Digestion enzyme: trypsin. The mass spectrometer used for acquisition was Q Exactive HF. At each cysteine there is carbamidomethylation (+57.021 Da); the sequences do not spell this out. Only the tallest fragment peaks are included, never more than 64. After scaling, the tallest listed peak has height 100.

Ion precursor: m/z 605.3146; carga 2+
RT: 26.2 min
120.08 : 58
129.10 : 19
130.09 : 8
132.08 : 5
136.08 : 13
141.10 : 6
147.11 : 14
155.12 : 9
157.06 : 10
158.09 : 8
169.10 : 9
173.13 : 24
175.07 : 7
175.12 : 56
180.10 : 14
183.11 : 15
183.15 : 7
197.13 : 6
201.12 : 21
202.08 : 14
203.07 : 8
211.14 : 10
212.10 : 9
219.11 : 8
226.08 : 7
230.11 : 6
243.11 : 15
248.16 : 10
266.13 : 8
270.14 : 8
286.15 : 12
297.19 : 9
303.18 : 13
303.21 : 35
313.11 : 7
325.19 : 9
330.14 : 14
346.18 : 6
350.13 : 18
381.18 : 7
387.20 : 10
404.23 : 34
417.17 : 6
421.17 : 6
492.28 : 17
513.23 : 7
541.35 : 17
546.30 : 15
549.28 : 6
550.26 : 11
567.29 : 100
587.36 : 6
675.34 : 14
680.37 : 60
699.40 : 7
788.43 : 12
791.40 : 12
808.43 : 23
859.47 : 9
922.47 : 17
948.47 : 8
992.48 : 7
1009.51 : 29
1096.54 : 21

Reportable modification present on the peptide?
Nope.

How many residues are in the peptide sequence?
It contains 10 residues.

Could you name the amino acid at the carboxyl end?
Arginine, R.

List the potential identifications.
LSSNQIYTQR
Certainty: confident, 99%

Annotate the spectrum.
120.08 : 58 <none>
129.10 : 19 <none>
130.09 : 8 <none>
132.08 : 5 <none>
136.08 : 13 <Imm-Y>
141.10 : 6 <none>
147.11 : 14 <none>
155.12 : 9 <none>
157.06 : 10 <SS-H2O internal>
158.09 : 8 <y1-NH3>
169.10 : 9 <none>
173.13 : 24 <a2>
175.07 : 7 <SS internal>
175.12 : 56 <y1>
180.10 : 14 <none>
183.11 : 15 <b2-H2O>
183.15 : 7 <none>
197.13 : 6 <none>
201.12 : 21 <b2>
202.08 : 14 <SN internal>
203.07 : 8 <none>
211.14 : 10 <none>
212.10 : 9 <TQ-H2O internal>
219.11 : 8 <none>
226.08 : 7 <none>
230.11 : 6 <TQ internal>
243.11 : 15 <NQ internal>
248.16 : 10 <none>
266.13 : 8 <none>
270.14 : 8 <b3-H2O>
286.15 : 12 <y2-NH3>
297.19 : 9 <none>
303.18 : 13 <y2>
303.21 : 35 <none>
313.11 : 7 <none>
325.19 : 9 <none>
330.14 : 14 <SNQ internal>
346.18 : 6 <none>
350.13 : 18 <none>
381.18 : 7 <none>
387.20 : 10 <y3-NH3>
404.23 : 34 <y3>
417.17 : 6 <SSNQ internal>
421.17 : 6 <none>
492.28 : 17 <none>
513.23 : 7 <b5-NH3>
541.35 : 17 <none>
546.30 : 15 <none>
549.28 : 6 <y4-H2O>
550.26 : 11 <y4-NH3>
567.29 : 100 <y4>
587.36 : 6 <none>
675.34 : 14 <none>
680.37 : 60 <y5>
699.40 : 7 <none>
788.43 : 12 <none>
791.40 : 12 <y6-NH3>
808.43 : 23 <y6>
859.47 : 9 <none>
922.47 : 17 <y7>
948.47 : 8 <none>
992.48 : 7 <y8-NH3>
1009.51 : 29 <y8>
1096.54 : 21 <y9>

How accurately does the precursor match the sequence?
m/z calculated: 605.3148. Resulting error: -0.3 ppm.

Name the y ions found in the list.
y1, y2, y3, y4, y5, y6, y7, y8 and y9.

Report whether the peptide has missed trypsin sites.
No, none.